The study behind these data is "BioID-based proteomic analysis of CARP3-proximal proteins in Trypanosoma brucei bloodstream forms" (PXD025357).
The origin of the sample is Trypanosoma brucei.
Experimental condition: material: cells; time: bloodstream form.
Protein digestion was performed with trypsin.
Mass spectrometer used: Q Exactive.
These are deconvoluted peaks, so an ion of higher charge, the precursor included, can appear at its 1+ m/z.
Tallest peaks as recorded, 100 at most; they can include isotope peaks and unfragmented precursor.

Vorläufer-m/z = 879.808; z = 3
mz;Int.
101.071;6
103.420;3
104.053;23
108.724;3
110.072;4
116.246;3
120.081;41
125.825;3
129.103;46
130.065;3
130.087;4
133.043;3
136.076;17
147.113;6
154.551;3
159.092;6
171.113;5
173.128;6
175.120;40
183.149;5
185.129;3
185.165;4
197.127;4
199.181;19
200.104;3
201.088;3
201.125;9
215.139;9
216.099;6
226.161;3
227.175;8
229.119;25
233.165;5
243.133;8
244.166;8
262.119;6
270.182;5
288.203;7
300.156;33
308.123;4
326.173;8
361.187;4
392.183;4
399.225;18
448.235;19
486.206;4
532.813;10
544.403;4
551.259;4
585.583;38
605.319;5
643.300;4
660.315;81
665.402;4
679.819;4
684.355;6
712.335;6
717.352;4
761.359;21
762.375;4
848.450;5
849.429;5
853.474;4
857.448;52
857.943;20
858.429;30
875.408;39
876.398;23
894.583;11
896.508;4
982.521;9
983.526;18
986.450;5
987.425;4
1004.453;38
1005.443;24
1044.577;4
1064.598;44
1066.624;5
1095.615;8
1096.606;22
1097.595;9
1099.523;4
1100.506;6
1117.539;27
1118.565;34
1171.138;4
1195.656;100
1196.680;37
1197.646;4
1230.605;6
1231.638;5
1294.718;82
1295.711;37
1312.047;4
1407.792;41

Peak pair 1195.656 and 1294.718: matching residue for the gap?
A difference of 99.062 is observed; it matches valine (V), residue mass 99.068.

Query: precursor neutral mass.
By the relation M = (m/z − 1.00728) × 3, M is 2636.402 Da.

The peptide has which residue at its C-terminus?
R, that is, arginine.

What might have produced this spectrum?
{"DLAVLGRPLEMVLIIENTPDC(+57.02)IR": "99%"}

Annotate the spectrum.
104.053 -> immonium M | 133.043 -> immonium C(cam) | 171.113 -> internal-AV | 175.120 -> y1 | 185.129 -> internal-LA | 199.181 -> internal-LI-CO | 201.125 -> a2 | 215.139 -> internal-LE-CO | 216.099 -> internal-NT | 227.175 -> internal-LI | 229.119 -> b2 | 243.133 -> internal-LE | 270.182 -> internal-VLG | 288.203 -> y2 | 300.156 -> b3 | 399.225 -> b4 | 448.235 -> y3 | 486.206 -> internal-PDC(+57.02)I | 532.813 -> b10^2+ | 643.300 -> y5-NH3 | 660.315 -> y5 | 761.359 -> y6 | 875.408 -> y7 | 986.450 -> y8-H2O | 987.425 -> y8-NH3 | 1004.453 -> y8 | 1064.598 -> b10 | 1095.615 -> b20^2+ | 1099.523 -> y9-H2O | 1100.506 -> y9-NH3 | 1117.539 -> y9 | 1195.656 -> b11 | 1230.605 -> y10 | 1294.718 -> b12 | 1295.711 -> b12 iso1 | 1407.792 -> b13

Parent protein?
Mitochondrial import inner membrane translocase subunit TIM50 (Tb10.70.3070, Q38BI2), residues 136 to 158.